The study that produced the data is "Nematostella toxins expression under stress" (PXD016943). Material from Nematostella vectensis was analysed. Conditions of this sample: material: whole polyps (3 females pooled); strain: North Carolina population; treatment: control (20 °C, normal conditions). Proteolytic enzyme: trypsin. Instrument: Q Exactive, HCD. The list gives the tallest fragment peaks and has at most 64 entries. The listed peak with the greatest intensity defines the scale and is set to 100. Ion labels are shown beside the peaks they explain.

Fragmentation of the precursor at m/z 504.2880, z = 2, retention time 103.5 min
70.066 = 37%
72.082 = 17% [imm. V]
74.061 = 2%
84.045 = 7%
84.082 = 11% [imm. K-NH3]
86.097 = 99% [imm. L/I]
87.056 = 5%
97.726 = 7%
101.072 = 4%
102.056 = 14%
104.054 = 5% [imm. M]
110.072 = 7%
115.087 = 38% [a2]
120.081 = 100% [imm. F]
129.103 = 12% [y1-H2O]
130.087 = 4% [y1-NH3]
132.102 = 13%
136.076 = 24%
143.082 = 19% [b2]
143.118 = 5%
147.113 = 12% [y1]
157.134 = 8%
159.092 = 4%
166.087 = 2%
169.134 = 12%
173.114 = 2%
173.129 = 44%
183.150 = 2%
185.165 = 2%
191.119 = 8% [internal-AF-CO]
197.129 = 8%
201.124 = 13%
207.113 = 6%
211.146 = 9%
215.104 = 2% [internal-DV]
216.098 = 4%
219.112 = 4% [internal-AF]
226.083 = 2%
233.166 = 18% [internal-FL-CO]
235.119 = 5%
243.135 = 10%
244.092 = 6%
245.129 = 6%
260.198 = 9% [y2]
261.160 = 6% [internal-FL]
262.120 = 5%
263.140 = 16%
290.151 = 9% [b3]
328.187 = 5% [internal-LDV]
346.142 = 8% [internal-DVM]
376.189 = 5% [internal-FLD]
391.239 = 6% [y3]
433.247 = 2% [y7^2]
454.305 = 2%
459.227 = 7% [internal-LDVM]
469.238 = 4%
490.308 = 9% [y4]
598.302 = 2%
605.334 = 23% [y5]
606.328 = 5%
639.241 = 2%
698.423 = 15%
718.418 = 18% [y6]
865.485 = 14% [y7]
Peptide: AAFLDVMIK (0.99)
Mods: none | Chemical formula: C47H78N10O12S | Calculated monoisotopic mass: 1006.5521 Da | Intensity explained: 59% | Cleavages seen: 7 of 8 | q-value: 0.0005 | Protein: Bactericidal permeability-increasing protein (NEMVEDRAFT_v1g170435, A7SGM5) | Position in protein: 236-244 | Taxon: Nematostella vectensis | Observed mass: 1006.561 Da | Specificity: one end was not made by the enzyme | Order taken from the database: none